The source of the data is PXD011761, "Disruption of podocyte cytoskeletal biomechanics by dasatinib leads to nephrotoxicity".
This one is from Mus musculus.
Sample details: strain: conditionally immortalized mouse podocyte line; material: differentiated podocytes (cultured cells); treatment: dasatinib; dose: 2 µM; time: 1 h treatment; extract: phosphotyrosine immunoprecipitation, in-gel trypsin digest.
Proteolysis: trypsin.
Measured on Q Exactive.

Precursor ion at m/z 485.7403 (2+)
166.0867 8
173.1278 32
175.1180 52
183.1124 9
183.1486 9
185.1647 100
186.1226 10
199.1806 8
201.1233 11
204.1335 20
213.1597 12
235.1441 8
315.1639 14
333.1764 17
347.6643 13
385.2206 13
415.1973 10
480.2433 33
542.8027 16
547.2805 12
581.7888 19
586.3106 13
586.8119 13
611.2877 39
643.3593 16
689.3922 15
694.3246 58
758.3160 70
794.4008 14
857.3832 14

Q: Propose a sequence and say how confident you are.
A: LVM(ox)MFEGK, fairly high, 95%

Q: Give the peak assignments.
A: 204.1335 (y2 +GK), 333.1764 (y3 +E), 480.2433 (y4 +F), 611.2877 (y5 +M), 758.3160 (y6 +M(ox)), 857.3832 (y7 +V), 213.1597 (b2 +LV), 186.1226 (y2-H2O), 315.1639 (y3-H2O), 694.3246 (y6-CH4SO), 185.1647 (a2)

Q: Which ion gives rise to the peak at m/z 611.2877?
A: m/z 611.2877 is y5: the last 5 residues (MFEGK), charge 1+.

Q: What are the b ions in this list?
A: b2.